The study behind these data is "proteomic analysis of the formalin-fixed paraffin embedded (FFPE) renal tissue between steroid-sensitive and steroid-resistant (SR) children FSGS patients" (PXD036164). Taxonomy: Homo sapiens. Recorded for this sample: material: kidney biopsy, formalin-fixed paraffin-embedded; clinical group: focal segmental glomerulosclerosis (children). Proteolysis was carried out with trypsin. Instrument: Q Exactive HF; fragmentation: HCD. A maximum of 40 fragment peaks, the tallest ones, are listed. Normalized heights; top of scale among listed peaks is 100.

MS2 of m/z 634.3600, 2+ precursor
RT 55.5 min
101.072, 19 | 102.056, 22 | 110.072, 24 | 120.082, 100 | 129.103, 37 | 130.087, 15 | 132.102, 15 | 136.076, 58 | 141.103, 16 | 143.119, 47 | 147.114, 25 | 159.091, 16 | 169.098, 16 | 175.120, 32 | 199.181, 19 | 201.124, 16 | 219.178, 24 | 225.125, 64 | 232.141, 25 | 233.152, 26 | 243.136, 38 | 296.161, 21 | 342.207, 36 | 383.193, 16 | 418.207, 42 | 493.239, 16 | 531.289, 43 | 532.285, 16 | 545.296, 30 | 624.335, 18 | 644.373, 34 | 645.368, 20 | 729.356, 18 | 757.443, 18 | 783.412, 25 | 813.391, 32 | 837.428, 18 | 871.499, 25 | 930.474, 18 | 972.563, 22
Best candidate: [+27.9949]-VPATNLILGEGR
Certainty: 0.90
Mods: formylation on the N-terminus
Mass error: +9.7 ppm
Explained intensity: 30%
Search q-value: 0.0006
Protein: Acyl-CoA dehydrogenase family member 11 (ACAD11, Q709F0)
Position in protein: 608-619
Taxon: Homo sapiens
Observed mass: 1266.705 Da
Order not shown by the fragments: V1-P2, N5-L6, G9-E10
Marked peaks: 102.06 [imm(E)]; 175.12 [y1]; 225.13 [b2]; 232.14 [y2]; 296.16 [b3]; 418.21 [y4]; 493.24 [b5-H2O]; 531.29 [y5]; 624.34 [b6]; 644.37 [y6]; 871.50 [y8]